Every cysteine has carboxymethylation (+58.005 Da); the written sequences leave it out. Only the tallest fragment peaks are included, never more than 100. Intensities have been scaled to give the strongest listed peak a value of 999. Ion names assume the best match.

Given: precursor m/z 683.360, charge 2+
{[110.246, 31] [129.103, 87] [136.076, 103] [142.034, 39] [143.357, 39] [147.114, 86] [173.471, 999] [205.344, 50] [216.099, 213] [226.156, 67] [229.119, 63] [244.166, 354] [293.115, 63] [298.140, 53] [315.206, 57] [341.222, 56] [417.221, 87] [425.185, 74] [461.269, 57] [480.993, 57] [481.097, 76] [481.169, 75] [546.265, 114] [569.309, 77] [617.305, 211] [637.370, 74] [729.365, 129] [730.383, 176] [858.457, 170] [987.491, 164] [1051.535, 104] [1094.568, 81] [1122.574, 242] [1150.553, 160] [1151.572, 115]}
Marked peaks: 147.114 = y1; 244.166 = y2; 315.206 = y3; 637.370 = y6; 461.269 = y8(2+); 569.309 = y10(2+); 229.119 = b2; 729.365 = b6; 1051.535 = b9; 1122.574 = b10; 129.103 = y1-18; 226.156 = y2-18; 298.140 = b3-18; 1094.568 = a10
Possible peptides: {"(fo)-SISEQRPPQAPK": 0.75, "S(fo)ISEQRPPQAPK": 0.10}
Too few site-determining ions to place the modification firmly.
Precursor neutral mass: 1364.705 Da

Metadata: The sample is from Homo sapiens. Sample conditions: material: immortalized podocytes, streptavidin pulldown; treatment: BioID bait Rac1; genotype: wild type. The proteins underwent trypsin digestion. Analysis was carried out on Orbitrap Fusion.